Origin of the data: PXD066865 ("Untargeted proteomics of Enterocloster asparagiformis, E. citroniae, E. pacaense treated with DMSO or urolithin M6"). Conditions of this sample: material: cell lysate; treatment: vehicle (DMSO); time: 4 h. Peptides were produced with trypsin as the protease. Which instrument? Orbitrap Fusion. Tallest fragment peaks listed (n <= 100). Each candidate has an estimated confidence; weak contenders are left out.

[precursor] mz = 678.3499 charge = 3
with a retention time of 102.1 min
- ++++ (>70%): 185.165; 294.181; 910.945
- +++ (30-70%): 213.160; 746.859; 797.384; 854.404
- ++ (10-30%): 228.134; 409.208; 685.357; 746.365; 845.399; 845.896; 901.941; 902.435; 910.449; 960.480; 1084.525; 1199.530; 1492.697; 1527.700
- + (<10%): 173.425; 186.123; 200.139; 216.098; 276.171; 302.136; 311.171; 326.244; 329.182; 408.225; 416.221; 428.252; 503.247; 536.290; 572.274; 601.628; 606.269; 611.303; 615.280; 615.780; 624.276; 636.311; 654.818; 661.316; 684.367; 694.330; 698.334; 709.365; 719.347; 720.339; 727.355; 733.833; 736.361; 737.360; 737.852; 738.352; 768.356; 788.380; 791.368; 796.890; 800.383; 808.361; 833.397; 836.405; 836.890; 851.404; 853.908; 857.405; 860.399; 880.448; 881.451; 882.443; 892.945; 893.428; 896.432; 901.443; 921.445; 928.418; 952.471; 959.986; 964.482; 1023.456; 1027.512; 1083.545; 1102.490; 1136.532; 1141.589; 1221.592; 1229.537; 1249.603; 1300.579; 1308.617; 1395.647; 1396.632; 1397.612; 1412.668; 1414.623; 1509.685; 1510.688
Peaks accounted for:
- a2, 185.165
- int(IN-CO), 200.139
- b2, 213.160
- int(NT), 216.098
- int(IN), 228.134
- y2-H2O, 276.171
- y2, 294.181
- int(INT-H2O), 311.171
- b3, 326.244
- int(INT), 329.182
- y3, 409.208
- int(VINT), 428.252
- y4, 572.274
- y11 2+, 611.303
- y12 2+, 654.818
- y5, 685.357
- y13 2+, 698.334
- y14-H2O 2+, 737.852
- y14-NH3 2+, 738.352
- y14 2+, 746.859
- y15-H2O 2+, 788.380
- y15 2+, 797.384
- y6, 800.383
- y16-H2O 2+, 845.399
- y16-NH3 2+, 845.896
- y16 2+, 854.404
- y7, 857.405
- y17-H2O 2+, 901.941
- y17-NH3 2+, 902.435
- y17 2+, 910.945
- y8-H2O, 952.471
- y18 2+, 960.480
- y9, 1027.512
- y10, 1084.525
- y11, 1221.592
- y12, 1308.617
- y13, 1395.647
- y14, 1492.697
Sequence: IVINTPSSHGGIGDLYN[Deamidated]FK
Match probability: 99%
Chemical formula: C92H141N23O29
Share of listed intensity explained: 70%
Bond coverage: 16 of 18
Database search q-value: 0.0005
Precursor neutral mass: 2032.028 Da
Order taken from the database: G11-I12, F18-K19